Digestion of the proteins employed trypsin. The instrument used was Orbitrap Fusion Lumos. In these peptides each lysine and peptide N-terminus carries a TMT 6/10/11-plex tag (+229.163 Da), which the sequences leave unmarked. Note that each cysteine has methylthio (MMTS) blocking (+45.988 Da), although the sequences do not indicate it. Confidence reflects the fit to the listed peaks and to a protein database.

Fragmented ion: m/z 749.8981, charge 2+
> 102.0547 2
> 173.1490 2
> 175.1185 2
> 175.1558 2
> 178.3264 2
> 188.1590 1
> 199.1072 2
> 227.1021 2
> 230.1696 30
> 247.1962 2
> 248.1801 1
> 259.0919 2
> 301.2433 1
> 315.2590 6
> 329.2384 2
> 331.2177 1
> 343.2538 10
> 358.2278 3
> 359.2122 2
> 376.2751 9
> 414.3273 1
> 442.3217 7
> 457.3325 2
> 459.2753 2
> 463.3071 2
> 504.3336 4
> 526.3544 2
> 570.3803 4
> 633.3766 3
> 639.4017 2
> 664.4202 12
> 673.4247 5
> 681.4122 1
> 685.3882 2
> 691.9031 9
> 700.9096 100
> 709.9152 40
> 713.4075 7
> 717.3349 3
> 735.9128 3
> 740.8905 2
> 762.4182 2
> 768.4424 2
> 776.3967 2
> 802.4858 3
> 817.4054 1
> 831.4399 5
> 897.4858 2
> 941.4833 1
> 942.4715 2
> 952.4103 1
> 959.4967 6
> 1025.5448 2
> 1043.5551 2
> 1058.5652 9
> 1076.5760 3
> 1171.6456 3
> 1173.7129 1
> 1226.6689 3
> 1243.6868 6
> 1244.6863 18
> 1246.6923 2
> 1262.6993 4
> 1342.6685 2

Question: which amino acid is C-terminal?
Lysine, written K.

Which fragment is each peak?
102.05 immonium E | 230.17 whole tag | 259.09 int(EE) | 315.26 a1 | 343.25 b1 | 376.28 y1 | 414.33 a2 | 442.32 b2 | 504.33 y2 | 570.38 b3 | 633.38 y3 | 639.40 b4-98 | 700.91 parent-98^2 | 740.89 parent-18^2 | 762.42 y4 | 768.44 b5-98 | 831.44 y5-98 | 897.49 b6-98 | 959.50 y6-98 | 1025.54 b7-98 | 1058.57 y7-98

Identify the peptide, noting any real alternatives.
IVQS(+79.97)EEQK
Assignment confidence: 99%

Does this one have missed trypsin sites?
None.

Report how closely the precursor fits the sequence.
Calc. m/z 749.8996, error -1.9 ppm.

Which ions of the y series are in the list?
y1, y2, y3 and y4.

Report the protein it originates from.
Alpha-S2-casein-like A (Csn1s2a, Q02862), residues 68 to 75.